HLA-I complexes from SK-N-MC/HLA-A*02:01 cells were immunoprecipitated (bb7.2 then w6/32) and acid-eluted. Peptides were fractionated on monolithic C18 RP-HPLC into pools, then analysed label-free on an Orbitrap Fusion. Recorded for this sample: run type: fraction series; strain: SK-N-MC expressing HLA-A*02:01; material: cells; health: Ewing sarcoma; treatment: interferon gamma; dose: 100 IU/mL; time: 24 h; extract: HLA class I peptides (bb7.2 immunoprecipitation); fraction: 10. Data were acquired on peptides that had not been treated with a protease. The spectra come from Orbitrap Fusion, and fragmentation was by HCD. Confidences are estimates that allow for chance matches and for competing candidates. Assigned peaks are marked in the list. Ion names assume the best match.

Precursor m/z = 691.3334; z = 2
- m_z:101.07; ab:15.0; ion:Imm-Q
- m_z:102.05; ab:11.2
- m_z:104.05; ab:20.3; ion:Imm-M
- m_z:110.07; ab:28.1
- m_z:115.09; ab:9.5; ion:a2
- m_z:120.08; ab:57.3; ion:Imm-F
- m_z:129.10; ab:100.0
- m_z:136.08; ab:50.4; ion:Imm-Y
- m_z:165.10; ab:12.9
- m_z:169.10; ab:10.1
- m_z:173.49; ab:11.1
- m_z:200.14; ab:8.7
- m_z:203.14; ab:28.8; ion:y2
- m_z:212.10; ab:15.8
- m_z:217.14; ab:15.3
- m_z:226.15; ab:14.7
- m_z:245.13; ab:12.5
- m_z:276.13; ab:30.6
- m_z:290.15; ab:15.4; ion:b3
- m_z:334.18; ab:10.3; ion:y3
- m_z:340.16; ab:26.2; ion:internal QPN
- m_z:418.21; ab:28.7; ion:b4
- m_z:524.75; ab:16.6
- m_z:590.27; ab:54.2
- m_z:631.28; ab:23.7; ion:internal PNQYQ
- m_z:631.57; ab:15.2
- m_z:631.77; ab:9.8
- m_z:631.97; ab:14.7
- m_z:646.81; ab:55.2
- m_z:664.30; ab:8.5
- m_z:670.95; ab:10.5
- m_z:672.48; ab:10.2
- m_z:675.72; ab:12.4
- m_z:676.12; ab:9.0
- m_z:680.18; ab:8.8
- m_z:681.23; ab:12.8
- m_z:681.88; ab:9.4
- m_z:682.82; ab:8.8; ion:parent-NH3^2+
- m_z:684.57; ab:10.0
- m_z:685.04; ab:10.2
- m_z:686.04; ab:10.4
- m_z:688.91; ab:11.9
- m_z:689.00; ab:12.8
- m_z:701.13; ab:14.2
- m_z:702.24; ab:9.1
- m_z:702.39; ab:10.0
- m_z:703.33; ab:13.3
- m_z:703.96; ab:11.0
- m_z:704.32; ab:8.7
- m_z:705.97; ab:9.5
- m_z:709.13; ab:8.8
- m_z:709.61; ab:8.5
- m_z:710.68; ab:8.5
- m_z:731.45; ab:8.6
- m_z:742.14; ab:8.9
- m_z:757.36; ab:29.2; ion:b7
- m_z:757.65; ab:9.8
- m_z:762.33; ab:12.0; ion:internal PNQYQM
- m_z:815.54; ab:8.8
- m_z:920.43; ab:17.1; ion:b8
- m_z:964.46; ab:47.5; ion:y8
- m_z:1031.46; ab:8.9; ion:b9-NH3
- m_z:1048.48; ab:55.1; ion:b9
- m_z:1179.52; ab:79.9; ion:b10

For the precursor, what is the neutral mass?
By the relation M = (m/z − 1.00728) × 2, M is 1380.652 Da.

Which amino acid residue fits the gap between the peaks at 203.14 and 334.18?
The step is 131.04; methionine (M) has residue mass 131.04 and matches it.

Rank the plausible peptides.
1) AAFQPNQYQMLA: high, 99%